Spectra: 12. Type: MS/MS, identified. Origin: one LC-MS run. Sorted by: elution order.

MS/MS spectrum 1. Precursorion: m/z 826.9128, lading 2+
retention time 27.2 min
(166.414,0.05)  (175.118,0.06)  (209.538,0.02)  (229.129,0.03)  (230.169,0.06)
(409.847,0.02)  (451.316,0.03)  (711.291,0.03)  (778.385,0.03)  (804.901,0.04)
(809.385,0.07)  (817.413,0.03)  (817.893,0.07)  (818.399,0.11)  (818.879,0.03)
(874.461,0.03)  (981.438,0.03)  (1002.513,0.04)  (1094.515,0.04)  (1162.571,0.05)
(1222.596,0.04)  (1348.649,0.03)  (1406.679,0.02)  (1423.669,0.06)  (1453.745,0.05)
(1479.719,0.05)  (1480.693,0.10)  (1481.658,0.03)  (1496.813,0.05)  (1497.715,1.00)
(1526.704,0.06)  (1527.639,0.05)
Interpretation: [TMTpro]-GEC[Carbamidomethyl]QTTIQGQAR
Reliability: high, 90%
PTMs: a TMTpro tag on the N-terminus and carbamidomethylation on C3; Chemical formula: C60[13C]7H114N20[15N]2O24S; Precursor error: -9.8 ppm; Share of listed intensity explained: 17%; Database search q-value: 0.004; Observed mass: 1651.811 Da
Peak annotations: 175.118 -> y1 | 229.129 -> y2-NH3 | 818.399 -> precursor-NH3++ | 874.461 -> y8 | 981.438 -> b6 | 1002.513 -> y9 | 1162.571 -> y10 | 1222.596 -> b8

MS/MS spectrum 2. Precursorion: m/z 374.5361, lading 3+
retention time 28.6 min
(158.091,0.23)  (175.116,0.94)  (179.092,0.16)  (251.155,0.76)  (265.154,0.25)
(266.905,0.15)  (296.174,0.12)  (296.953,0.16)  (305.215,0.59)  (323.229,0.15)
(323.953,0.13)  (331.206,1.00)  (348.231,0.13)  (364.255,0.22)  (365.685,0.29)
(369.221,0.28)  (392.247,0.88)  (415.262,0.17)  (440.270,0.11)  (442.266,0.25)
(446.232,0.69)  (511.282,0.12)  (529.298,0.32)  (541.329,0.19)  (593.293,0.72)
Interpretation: [TMTpro]-SHFDGVR
Reliability: very high, 98%
PTMs: a TMTpro tag on the N-terminus; Chemical formula: C43[13C]7H77N13[15N]2O14; Precursor error: -7.6 ppm; Share of listed intensity explained: 70%; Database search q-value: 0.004; Observed mass: 1120.586 Da
Peak annotations: 158.091 -> y1-NH3 | 175.116 -> y1 | 265.154 -> b2++ | 305.215 -> cleaved tag | 331.206 -> y3 | 364.255 -> a1 | 365.685 -> y6++ | 392.247 -> b1 | 446.232 -> y4 | 511.282 -> b2-H2O | 529.298 -> b2 | 593.293 -> y5

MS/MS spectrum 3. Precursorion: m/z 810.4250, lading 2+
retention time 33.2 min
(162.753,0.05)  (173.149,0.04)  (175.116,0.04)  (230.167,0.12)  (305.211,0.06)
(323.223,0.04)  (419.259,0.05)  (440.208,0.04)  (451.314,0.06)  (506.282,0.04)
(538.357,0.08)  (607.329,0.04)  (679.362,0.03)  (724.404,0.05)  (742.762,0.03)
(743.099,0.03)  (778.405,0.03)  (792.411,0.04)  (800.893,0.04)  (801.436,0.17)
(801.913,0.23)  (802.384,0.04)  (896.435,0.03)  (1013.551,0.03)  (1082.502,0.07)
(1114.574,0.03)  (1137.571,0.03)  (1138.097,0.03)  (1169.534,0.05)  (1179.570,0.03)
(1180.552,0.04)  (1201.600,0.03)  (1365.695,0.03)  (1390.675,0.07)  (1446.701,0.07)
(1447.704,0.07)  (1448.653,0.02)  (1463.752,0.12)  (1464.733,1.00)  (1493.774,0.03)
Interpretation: [TMTpro]-NSATGMESSK[TMTpro]
Reliability: high, 90%
PTMs: a TMTpro tag on the N-terminus and a TMTpro tag on K10; Chemical formula: C54[13C]14H116N14[15N]4O24S; Precursor error: -7.8 ppm; Share of listed intensity explained: 28%; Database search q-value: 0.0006; Observed mass: 1618.835 Da
Peak annotations: 305.211 -> cleaved tag | 419.259 -> b1 | 451.314 -> y1 | 506.282 -> b2 | 538.357 -> y2 | 801.436 -> precursor-H2O++ | 801.913 -> precursor-NH3++ | 1082.502 -> b8 | 1114.574 -> y8 | 1169.534 -> b9 | 1201.600 -> y9

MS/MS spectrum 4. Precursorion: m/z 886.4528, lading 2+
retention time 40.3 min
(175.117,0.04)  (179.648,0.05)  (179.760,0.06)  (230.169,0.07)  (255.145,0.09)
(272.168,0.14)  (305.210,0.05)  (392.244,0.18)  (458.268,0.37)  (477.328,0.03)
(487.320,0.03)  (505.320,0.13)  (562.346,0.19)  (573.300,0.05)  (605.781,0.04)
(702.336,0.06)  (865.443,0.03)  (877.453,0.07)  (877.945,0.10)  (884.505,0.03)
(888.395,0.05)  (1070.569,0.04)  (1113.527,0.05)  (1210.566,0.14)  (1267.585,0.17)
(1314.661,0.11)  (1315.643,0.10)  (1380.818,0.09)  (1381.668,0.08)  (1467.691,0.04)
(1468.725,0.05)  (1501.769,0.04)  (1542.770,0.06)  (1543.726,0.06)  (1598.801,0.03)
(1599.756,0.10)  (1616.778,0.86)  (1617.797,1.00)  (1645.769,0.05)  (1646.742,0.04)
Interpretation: [TMTpro]-SLGPPQGEEDSVPR
Reliability: very high, 99%
PTMs: a TMTpro tag on the N-terminus; Chemical formula: C69[13C]7H123N19[15N]2O27; Precursor error: -9.2 ppm; Share of listed intensity explained: 43%; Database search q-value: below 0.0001; Observed mass: 1770.891 Da
Peak annotations: 175.117 -> y1 | 255.145 -> y2-NH3 | 272.168 -> y2 | 305.210 -> cleaved tag | 392.244 -> b1 | 458.268 -> y4 | 477.328 -> a2 | 487.320 -> b2-H2O | 505.320 -> b2 | 562.346 -> b3 | 573.300 -> y5 | 605.781 -> y11++ | 702.336 -> y6 | 877.453 -> precursor-H2O++ | 877.945 -> precursor-NH3++ | 884.505 -> b6 | 888.395 -> y8 | 1070.569 -> b8 | 1113.527 -> y10 | 1210.566 -> y11 | 1267.585 -> y12 | 1314.661 -> b10

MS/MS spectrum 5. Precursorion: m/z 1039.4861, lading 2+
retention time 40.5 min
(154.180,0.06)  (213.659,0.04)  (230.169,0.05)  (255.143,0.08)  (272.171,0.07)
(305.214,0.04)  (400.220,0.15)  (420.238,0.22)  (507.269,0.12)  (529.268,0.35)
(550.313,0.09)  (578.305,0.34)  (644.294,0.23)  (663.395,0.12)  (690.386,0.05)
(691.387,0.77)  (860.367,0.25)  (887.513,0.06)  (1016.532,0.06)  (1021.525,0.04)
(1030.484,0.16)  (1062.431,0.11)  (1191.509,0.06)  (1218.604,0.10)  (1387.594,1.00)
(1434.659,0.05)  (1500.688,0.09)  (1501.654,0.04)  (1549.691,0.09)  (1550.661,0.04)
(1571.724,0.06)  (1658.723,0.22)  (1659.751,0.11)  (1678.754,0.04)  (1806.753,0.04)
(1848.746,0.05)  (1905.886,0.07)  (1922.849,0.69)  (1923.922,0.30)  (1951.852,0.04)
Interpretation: [TMTpro]-DSAIPVESDTDDEGAPR
Reliability: very high, 99%
PTMs: a TMTpro tag on the N-terminus; Chemical formula: C79[13C]7H137N21[15N]2O36; Precursor error: -9.4 ppm; Share of listed intensity explained: 74%; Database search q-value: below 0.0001; Observed mass: 2076.958 Da
Peak annotations: 255.143 -> y2-NH3 | 272.171 -> y2 | 305.214 -> cleaved tag | 400.220 -> y4 | 420.238 -> b1 | 507.269 -> b2 | 529.268 -> y5 | 550.313 -> a3 | 578.305 -> b3 | 644.294 -> y6 | 663.395 -> a4 | 691.387 -> b4 | 860.367 -> y8 | 887.513 -> b6 | 1016.532 -> b7 | 1030.484 -> precursor-H2O++ | 1062.431 -> y10 | 1218.604 -> b9 | 1387.594 -> y13 | 1434.659 -> b11 | 1500.688 -> y14 | 1549.691 -> b12 | 1571.724 -> y15 | 1658.723 -> y16 | 1678.754 -> b13

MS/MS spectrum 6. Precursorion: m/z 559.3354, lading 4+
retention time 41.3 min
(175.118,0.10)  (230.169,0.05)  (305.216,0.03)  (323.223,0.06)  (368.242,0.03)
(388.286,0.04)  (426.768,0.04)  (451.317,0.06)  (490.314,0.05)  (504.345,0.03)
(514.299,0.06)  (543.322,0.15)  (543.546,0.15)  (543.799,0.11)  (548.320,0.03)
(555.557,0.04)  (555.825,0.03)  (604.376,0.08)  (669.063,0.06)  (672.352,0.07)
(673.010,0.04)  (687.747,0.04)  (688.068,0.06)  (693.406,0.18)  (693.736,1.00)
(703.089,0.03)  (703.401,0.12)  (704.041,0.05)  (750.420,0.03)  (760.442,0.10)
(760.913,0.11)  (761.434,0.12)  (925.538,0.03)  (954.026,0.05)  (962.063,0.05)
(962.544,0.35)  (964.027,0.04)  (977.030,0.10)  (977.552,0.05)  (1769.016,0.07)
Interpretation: [TMTpro]-K[TMTpro]LEVEYEQK[TMTpro]R
Reliability: high, 90%
PTMs: a TMTpro tag on the N-terminus, a TMTpro tag on K1 and a TMTpro tag on K9; Chemical formula: C82[13C]21H171N19[15N]6O28; Precursor error: -5.7 ppm; Share of listed intensity explained: 8%; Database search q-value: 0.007; Observed mass: 2233.312 Da
Peak annotations: 175.118 -> y1 | 368.242 -> y3++ | 514.299 -> y5++ | 604.376 -> b5++ | 750.420 -> b7++

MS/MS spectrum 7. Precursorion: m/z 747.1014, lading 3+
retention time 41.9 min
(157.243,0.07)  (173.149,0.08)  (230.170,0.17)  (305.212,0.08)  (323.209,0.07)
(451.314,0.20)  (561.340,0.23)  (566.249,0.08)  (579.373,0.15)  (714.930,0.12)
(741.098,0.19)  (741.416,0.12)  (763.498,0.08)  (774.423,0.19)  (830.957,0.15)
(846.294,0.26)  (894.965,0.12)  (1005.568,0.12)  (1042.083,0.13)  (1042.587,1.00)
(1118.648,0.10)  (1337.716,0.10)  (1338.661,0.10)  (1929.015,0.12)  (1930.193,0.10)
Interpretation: [TMTpro]-EK[TMTpro]GPTPEEAIQK[TMTpro]
Reliability: high, 90%
PTMs: a TMTpro tag on the N-terminus, a TMTpro tag on K2 and a TMTpro tag on K12; Chemical formula: C81[13C]21H170N18[15N]6O30; Precursor error: -9.7 ppm; Share of listed intensity explained: 36%; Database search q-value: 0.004; Observed mass: 2238.282 Da
Peak annotations: 305.212 -> cleaved tag | 451.314 -> y1 | 561.340 -> b5++ | 579.373 -> y2 | 741.098 -> precursor-H2O+++ | 741.416 -> precursor-NH3+++ | 763.498 -> y4 | 774.423 -> b9++ | 830.957 -> b10++ | 1118.648 -> y7

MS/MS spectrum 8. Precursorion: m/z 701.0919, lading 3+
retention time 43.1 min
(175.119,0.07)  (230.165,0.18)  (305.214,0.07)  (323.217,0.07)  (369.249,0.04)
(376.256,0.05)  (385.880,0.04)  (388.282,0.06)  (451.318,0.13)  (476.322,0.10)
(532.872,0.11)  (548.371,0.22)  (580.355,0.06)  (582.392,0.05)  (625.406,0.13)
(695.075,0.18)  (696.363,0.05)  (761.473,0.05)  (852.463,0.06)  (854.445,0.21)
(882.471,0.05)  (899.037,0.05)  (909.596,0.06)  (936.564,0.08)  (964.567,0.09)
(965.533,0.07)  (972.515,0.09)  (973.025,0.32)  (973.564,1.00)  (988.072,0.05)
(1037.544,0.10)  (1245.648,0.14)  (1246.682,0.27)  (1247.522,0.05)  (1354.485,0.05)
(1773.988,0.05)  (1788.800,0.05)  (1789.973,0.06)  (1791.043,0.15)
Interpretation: [TMTpro]-K[TMTpro]ITIGQGNTEK[TMTpro]
Reliability: very high, 99%
PTMs: a TMTpro tag on the N-terminus, a TMTpro tag on K1 and a TMTpro tag on K11; Chemical formula: C74[13C]21H164N18[15N]6O27; Precursor error: -8.8 ppm; Share of listed intensity explained: 17%; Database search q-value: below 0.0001; Observed mass: 2100.254 Da
Peak annotations: 305.214 -> cleaved tag | 451.318 -> y1 | 476.322 -> b3++ | 532.872 -> b4++ | 580.355 -> y2 | 625.406 -> b6++ | 761.473 -> b9++ | 852.463 -> y5 | 1037.544 -> y7

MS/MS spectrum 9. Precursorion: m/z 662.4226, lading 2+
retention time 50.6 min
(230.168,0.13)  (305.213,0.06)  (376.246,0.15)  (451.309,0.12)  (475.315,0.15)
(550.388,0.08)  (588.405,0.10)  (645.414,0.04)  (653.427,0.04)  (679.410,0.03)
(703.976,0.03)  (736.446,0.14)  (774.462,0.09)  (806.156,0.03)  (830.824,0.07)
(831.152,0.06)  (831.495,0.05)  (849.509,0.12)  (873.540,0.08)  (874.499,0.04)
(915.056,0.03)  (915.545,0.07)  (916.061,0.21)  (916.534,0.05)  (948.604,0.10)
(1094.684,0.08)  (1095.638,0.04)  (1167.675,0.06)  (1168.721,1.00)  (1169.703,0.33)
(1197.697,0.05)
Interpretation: [TMTpro]-AVLGEVK[TMTpro]
Reliability: very high, 99%
PTMs: a TMTpro tag on the N-terminus and a TMTpro tag on K7; Chemical formula: C48[13C]14H108N10[15N]4O16; Precursor error: -8.5 ppm; Share of listed intensity explained: 32%; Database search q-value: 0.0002; Observed mass: 1322.831 Da
Peak annotations: 305.213 -> cleaved tag | 376.246 -> b1 | 451.309 -> y1 | 475.315 -> b2 | 550.388 -> y2 | 588.405 -> b3 | 645.414 -> b4 | 653.427 -> precursor-H2O++ | 736.446 -> y4 | 774.462 -> b5 | 873.540 -> b6 | 948.604 -> y6

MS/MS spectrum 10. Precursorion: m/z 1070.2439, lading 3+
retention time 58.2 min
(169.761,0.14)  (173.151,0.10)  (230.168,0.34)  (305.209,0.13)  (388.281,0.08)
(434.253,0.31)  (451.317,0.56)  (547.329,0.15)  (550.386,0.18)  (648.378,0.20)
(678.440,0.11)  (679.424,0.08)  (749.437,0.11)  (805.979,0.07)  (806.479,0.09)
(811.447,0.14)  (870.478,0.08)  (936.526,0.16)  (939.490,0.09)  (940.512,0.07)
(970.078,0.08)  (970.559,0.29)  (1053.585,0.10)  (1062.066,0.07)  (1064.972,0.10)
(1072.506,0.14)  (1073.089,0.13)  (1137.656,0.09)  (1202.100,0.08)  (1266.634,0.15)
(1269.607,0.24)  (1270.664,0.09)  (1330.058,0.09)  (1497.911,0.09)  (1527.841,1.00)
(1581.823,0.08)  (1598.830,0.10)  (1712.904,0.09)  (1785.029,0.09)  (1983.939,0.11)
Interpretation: [TMTpro]-ELTYQNTDLSEIK[TMTpro]EEEQVK[TMTpro]
Reliability: very high, 99%
PTMs: a TMTpro tag on the N-terminus, a TMTpro tag on K13 and a TMTpro tag on K19; Chemical formula: C122[13C]21H233N27[15N]6O48; Precursor error: -7.3 ppm; Share of listed intensity explained: 42%; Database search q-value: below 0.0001; Observed mass: 3207.710 Da
Peak annotations: 434.253 -> b1 | 451.317 -> y1 | 547.329 -> b2 | 550.386 -> y2 | 648.378 -> b3 | 678.440 -> y3 | 749.437 -> y7++ | 805.979 -> y8++ | 806.479 -> y8++ isotope | 811.447 -> b4 | 936.526 -> y5 | 939.490 -> b5 | 970.559 -> y11++ | 1269.607 -> b8

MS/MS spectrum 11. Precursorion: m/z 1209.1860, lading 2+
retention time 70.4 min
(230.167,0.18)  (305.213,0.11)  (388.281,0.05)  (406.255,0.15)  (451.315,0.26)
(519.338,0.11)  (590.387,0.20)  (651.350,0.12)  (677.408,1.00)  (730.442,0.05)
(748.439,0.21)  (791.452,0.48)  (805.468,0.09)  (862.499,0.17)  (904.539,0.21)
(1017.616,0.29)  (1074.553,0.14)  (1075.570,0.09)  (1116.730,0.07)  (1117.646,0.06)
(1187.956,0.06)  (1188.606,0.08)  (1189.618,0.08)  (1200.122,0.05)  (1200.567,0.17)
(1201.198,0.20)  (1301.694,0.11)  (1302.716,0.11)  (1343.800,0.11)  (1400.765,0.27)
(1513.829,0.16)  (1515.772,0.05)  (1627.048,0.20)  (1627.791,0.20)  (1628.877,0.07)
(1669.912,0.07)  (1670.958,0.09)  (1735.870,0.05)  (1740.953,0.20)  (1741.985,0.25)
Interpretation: [TMTpro]-TLASAGGPDNLVLLNPEK[TMTpro]
Reliability: very high, 99%
PTMs: a TMTpro tag on the N-terminus and a TMTpro tag on K18; Chemical formula: C95[13C]14H183N23[15N]4O33; Precursor error: -10.3 ppm; Share of listed intensity explained: 69%; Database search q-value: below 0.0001; Observed mass: 2416.357 Da
Peak annotations: 305.213 -> cleaved tag | 406.255 -> b1 | 451.315 -> y1 | 519.338 -> b2 | 590.387 -> b3 | 677.408 -> b4 | 730.442 -> b5-H2O | 748.439 -> b5 | 791.452 -> y4 | 805.468 -> b6 | 862.499 -> b7 | 904.539 -> y5 | 1017.616 -> y6 | 1074.553 -> b9 | 1188.606 -> b10 | 1189.618 -> b10 isotope | 1301.694 -> b11 | 1343.800 -> y9 | 1400.765 -> b12 | 1513.829 -> b13 | 1669.912 -> y13 | 1740.953 -> b15

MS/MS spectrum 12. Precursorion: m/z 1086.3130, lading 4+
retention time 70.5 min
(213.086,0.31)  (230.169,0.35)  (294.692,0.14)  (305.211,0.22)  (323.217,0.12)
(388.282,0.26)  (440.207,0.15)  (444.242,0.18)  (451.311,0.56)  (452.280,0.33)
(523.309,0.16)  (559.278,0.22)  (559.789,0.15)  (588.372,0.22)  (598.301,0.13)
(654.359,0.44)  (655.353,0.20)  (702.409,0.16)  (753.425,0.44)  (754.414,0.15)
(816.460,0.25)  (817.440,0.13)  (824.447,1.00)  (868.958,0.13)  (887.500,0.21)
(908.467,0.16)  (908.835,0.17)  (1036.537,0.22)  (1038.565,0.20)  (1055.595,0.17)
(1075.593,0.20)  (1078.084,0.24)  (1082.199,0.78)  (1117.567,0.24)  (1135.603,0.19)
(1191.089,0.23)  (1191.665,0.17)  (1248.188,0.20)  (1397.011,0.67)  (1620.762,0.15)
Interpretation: [TMTpro]-FAMVAPDVQIEDGK[TMTpro]GTILISSEEGETEANNHK[TMTpro]
Reliability: high, 90%
PTMs: a TMTpro tag on the N-terminus, a TMTpro tag on K14 and a TMTpro tag on K32; Chemical formula: C170[13C]21H308N42[15N]6O63S; Precursor error: -9.0 ppm; Share of listed intensity explained: 49%; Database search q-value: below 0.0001; Observed mass: 4341.223 Da
Peak annotations: 294.692 -> y2++ | 305.211 -> cleaved tag | 451.311 -> y1 | 452.280 -> b1 | 523.309 -> b2 | 588.372 -> y2 | 654.359 -> b3 | 702.409 -> y3 | 753.425 -> b4 | 816.460 -> y4 | 824.447 -> b5 | 887.500 -> y5 | 1036.537 -> b7 | 1055.595 -> b14++ | 1075.593 -> b15-NH3++ | 1117.567 -> y7 | 1135.603 -> b8

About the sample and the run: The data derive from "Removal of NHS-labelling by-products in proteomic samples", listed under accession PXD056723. The study covers Homo sapiens and Bos taurus. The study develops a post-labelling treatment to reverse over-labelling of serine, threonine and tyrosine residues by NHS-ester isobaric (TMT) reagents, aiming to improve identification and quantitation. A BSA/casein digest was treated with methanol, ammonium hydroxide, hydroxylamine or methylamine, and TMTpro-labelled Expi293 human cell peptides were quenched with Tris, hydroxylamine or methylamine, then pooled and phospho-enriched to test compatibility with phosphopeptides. Protease used: trypsin. Peptides were fragmented with HCD and the spectra were recorded on Orbitrap Ascend.